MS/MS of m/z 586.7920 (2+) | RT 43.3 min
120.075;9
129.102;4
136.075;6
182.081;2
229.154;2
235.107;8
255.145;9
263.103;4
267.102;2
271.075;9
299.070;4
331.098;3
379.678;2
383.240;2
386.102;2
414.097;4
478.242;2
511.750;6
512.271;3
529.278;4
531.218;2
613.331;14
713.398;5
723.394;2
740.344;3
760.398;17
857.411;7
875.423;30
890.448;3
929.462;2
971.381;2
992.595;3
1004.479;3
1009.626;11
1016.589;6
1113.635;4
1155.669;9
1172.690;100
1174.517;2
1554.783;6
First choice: APNPTYPHLY - 0.90
Formula: C56H77N13O15; Monoisotopic mass: 1171.5662 Da; Cleavages seen: 4 of 9; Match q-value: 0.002; From protein: Nuclear receptor corepressor 2 (NCOR2, Q9Y618); Taxon: Homo sapiens
Peak annotations:
120.075;9 unassigned
129.102;4 unassigned
136.075;6 immonium Y
182.081;2 y1
229.154;2 unassigned
235.107;8 unassigned
255.145;9 a3
263.103;4 unassigned
267.102;2 unassigned
271.075;9 unassigned
299.070;4 unassigned
331.098;3 unassigned
379.678;2 unassigned
383.240;2 unassigned
386.102;2 unassigned
414.097;4 unassigned
478.242;2 unassigned
511.750;6 unassigned
512.271;3 unassigned
529.278;4 y4
531.218;2 unassigned
613.331;14 unassigned
713.398;5 unassigned
723.394;2 unassigned
740.344;3 unassigned
760.398;17 unassigned
857.411;7 unassigned
875.423;30 unassigned
890.448;3 y7
929.462;2 unassigned
971.381;2 unassigned
992.595;3 unassigned
1004.479;3 y8
1009.626;11 unassigned
1016.589;6 unassigned
1113.635;4 unassigned
1155.669;9 unassigned
1172.690;100 unassigned
1174.517;2 unassigned
1554.783;6 unassigned

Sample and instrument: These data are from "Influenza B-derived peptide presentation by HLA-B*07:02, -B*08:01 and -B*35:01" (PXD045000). Origin (species): Homo sapiens. Conditions of this sample: strain: C1R.B*35:01; material: B-lymphoblastoid cells; genotype: transfected with HLA-B*35:01; treatment: uninfected; extract: HLA class I peptides immunopurified with W6/32 antibody; fraction: pool 7. Sample preparation did not include digestion with a protease. The spectra were recorded on Q Exactive.